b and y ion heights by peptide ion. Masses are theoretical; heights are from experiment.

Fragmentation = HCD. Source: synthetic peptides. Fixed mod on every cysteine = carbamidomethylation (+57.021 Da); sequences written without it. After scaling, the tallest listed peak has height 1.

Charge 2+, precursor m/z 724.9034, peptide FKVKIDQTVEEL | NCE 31
> 1059.620 / 1.000 [b9]
> 132.102 / 0.823 [y1]
> 594.835 / 0.774 [b10^2]
> 1188.662 / 0.709 [b10]
> 659.356 / 0.661 [b11^2]
> 276.171 / 0.597 [b2]
> 960.551 / 0.548 [b8]
> 480.779 / 0.387 [b8^2]
> 375.239 / 0.323 [b3]
> 1173.636 / 0.323 [y10]
> 530.313 / 0.258 [b9^2]
> 731.445 / 0.258 [b6]
> 859.504 / 0.258 [b7]
> 261.145 / 0.210 [y2]
> 390.187 / 0.210 [y3]
> 616.418 / 0.194 [b5]
> 1317.705 / 0.177 [b11]

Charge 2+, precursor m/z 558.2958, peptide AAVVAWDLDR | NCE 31
> 775.373 / 1.000 [y6]
> 874.442 / 0.630 [y7]
> 242.150 / 0.590 [b3]
> 704.336 / 0.580 [y5]
> 518.257 / 0.170 [y4]
> 143.081 / 0.150 [b2]
> 341.218 / 0.150 [b4]
> 403.230 / 0.150 [y3]
> 973.510 / 0.110 [y8]
> 175.119 / 0.100 [y1]
> 412.255 / 0.050 [b5]
> 290.146 / 0.030 [y2]
> 352.672 / 0.010 [y5^2]

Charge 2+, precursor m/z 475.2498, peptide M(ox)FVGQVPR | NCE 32
> 556.320 / 1.000 [y5]
> 655.389 / 0.670 [y6]
> 295.111 / 0.220 [b2]
> 394.180 / 0.200 [b3]
> 272.172 / 0.190 [y2]
> 802.457 / 0.140 [y7]
> 371.240 / 0.090 [y3]
> 499.299 / 0.060 [y4]
> 175.119 / 0.040 [y1]

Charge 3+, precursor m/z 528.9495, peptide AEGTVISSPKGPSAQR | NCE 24
> 692.881 / 1.000 [y14^2]
> 564.312 / 0.250 [y11^2]
> 201.087 / 0.200 [b2]
> 613.846 / 0.180 [y12^2]
> 507.770 / 0.130 [y10^2]
> 757.402 / 0.080 [y15^2]
> 664.370 / 0.070 [y13^2]
> 359.156 / 0.030 [b4]
> 464.254 / 0.030 [y9^2]
> 258.108 / 0.020 [b3]
> 420.738 / 0.020 [y8^2]
> 458.225 / 0.020 [b5]
> 615.321 / 0.010 [y6]

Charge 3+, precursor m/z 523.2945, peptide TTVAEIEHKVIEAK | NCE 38
> 218.150 / 1.000 [y2]
> 633.856 / 0.720 [y11^2]
> 203.103 / 0.670 [b2]
> 147.113 / 0.560 [y1]
> 824.499 / 0.380 [y7]
> 687.440 / 0.330 [y6]
> 559.345 / 0.300 [y5]
> 953.541 / 0.300 [y8]
> 683.390 / 0.280 [y12^2]
> 533.816 / 0.270 [y9^2]
> 460.277 / 0.250 [y4]
> 412.753 / 0.200 [y7^2]
> 347.193 / 0.190 [y3]
> 598.338 / 0.180 [y10^2]
> 1066.625 / 0.120 [y9]
> 477.274 / 0.080 [y8^2]
> 1195.668 / 0.080 [y10]
> 1266.705 / 0.060 [y11]
> 733.914 / 0.030 [y13^2]
> 302.171 / 0.020 [b3]

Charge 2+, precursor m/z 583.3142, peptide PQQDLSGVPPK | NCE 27
> 341.218 / 1.000 [y3]
> 940.510 / 0.290 [y9]
> 226.119 / 0.280 [b2]
> 825.410 / 0.220 [b8]
> 244.166 / 0.130 [y2]
> 469.204 / 0.110 [b4]
> 354.177 / 0.100 [b3]
> 812.451 / 0.080 [y8]
> 726.342 / 0.060 [b7]
> 534.788 / 0.050 [y10^2]
> 582.288 / 0.050 [b5]
> 584.340 / 0.050 [y6]
> 697.424 / 0.050 [y7]
> 1068.568 / 0.050 [y10]
> 922.463 / 0.040 [b9]
> 147.113 / 0.030 [y1]
> 497.308 / 0.030 [y5]
> 669.320 / 0.020 [b6]

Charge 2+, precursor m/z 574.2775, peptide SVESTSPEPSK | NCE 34
> 331.198 / 1.000 [y3]
> 961.447 / 0.860 [y9]
> 187.108 / 0.720 [b2]
> 557.293 / 0.660 [y5]
> 832.405 / 0.550 [y8]
> 644.325 / 0.340 [y6]
> 745.373 / 0.240 [y7]
> 316.150 / 0.120 [b3]
> 234.145 / 0.080 [y2]
> 147.113 / 0.070 [y1]
> 460.240 / 0.040 [y4]
> 279.150 / 0.030 [y5^2]
> 322.666 / 0.020 [y6^2]
> 403.182 / 0.020 [b4]

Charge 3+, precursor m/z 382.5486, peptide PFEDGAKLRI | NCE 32
> 772.468 / 1.000 [y7]
> 401.287 / 0.890 [y3]
> 657.441 / 0.640 [y6]
> 529.382 / 0.570 [y4]
> 288.203 / 0.520 [y2]
> 524.793 / 0.450 [y9^2]
> 329.224 / 0.390 [y6^2]
> 901.510 / 0.320 [y8]
> 386.737 / 0.290 [y7^2]
> 451.259 / 0.270 [y8^2]
> 245.128 / 0.170 [b2]
> 489.198 / 0.140 [b4]
> 600.419 / 0.140 [y5]
> 374.171 / 0.110 [b3]
> 300.713 / 0.100 [y5^2]
> 132.102 / 0.080 [y1]
> 265.195 / 0.060 [y4^2]
> 546.219 / 0.050 [b5]
> 507.772 / 0.020 [b9^2]

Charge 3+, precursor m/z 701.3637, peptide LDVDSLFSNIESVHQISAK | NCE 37
> 229.118 / 1.000 [b2]
> 998.527 / 0.630 [y9]
> 683.383 / 0.600 [y6]
> 305.182 / 0.430 [y3]
> 869.484 / 0.430 [y8]
> 1312.686 / 0.330 [y12]
> 147.113 / 0.260 [y1]
> 546.325 / 0.250 [y5]
> 418.266 / 0.240 [y4]
> 1111.611 / 0.230 [y10]
> 1225.654 / 0.170 [y11]
> 730.381 / 0.160 [y13^2]
> 218.150 / 0.150 [y2]
> 656.846 / 0.140 [y12^2]
> 782.452 / 0.140 [y7]
> 1459.754 / 0.100 [y13]
> 328.187 / 0.070 [b3]
> 342.195 / 0.070 [y6^2]
> 443.214 / 0.070 [b4]
> 613.330 / 0.070 [y11^2]
> 556.309 / 0.060 [y10^2]
> 530.246 / 0.050 [b5]

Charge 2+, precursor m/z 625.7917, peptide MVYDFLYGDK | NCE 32
> 1020.467 / 1.000 [y8]
> 482.225 / 0.400 [y4]
> 231.116 / 0.380 [b2]
> 742.377 / 0.280 [y6]
> 857.404 / 0.280 [y7]
> 319.161 / 0.220 [y3]
> 595.309 / 0.160 [y5]
> 1119.536 / 0.160 [y9]
> 147.113 / 0.050 [y1]
> 262.140 / 0.040 [y2]
> 509.206 / 0.020 [b4]
> 394.180 / 0.010 [b3]
> 510.737 / 0.010 [y8^2]

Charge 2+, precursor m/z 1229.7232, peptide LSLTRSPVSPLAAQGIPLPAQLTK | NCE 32
> 657.393 / 1.000 [y6]
> 867.530 / 1.000 [y8]
> 1591.917 / 0.741 [b16]
> 739.920 / 0.259 [b15^2]
> 1802.053 / 0.259 [b18]
> 658.388 / 0.222 [b6]
> 941.541 / 0.185 [b9]
> 854.509 / 0.148 [b8]
> 1222.715 / 0.148 [b12]
> 1293.753 / 0.148 [b13]
> 1421.811 / 0.148 [b14]
> 361.245 / 0.111 [y3]
> 489.303 / 0.111 [y4]
> 1037.635 / 0.111 [y10]
> 1151.678 / 0.111 [b11]
> 248.160 / 0.074 [y2]
> 571.356 / 0.074 [b5]
> 1478.833 / 0.074 [b15]
> 1517.905 / 0.074 [y15]